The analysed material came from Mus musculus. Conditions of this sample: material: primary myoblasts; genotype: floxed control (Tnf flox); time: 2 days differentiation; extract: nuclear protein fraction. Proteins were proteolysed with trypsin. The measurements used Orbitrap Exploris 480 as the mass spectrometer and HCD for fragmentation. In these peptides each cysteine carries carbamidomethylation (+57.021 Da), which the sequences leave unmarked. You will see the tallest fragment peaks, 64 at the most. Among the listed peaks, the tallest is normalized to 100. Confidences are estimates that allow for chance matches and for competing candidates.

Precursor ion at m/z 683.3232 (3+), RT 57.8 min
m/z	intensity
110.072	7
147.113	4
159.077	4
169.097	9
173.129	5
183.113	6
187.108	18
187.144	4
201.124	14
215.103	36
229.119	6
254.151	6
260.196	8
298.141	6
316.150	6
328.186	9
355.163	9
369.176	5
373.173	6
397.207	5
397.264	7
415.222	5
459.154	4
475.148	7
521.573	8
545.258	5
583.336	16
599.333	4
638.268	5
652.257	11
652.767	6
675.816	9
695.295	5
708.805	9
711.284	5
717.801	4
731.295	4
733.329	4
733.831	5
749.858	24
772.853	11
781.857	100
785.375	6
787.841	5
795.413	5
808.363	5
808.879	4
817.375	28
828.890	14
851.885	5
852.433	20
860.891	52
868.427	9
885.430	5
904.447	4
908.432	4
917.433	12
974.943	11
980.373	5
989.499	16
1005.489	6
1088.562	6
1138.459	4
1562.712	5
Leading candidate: VDISAPDM[+15.9949]DVHGPDWHLK
Confidence: secure, 99%
Modified residues: oxidation on M8
Formula: C90H134N24O29S
Calculated monoisotopic mass: 2046.9469 Da
Mass error: +0.4 ppm
Backbone bonds with an ion: 12 of 17
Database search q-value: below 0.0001
Order not fixed by the main ion series: P6-D9, P13-D14, W15-H16
Labelled peaks:
110.07	imm(H)
147.11	y1
159.08	int SA
169.10	int AP
173.13	int IS-CO
183.11	int IS-H2O
187.11	a2
201.12	int IS
215.10	b2
229.12	int DI
260.20	y2
298.14	int DIS-H2O
316.15	int DIS
328.19	b3
397.21	b4-H2O
415.22	b4
475.15	int PDM[+15.9949]D
583.34	y4
749.86	y13-CH4SO²⁺
772.85	y13-H2O²⁺
781.86	y13²⁺
785.38	y14-CH4SO²⁺
795.41	y6
808.36	y14-H2O²⁺
817.38	y14²⁺
828.89	y15-CH4SO²⁺
851.89	y15-H2O²⁺
852.43	y7
860.89	y15²⁺
885.43	y16-CH4SO²⁺
908.43	y16-H2O²⁺
917.43	y16²⁺
974.94	y17²⁺
989.50	y8
1088.56	y9
1562.71	y13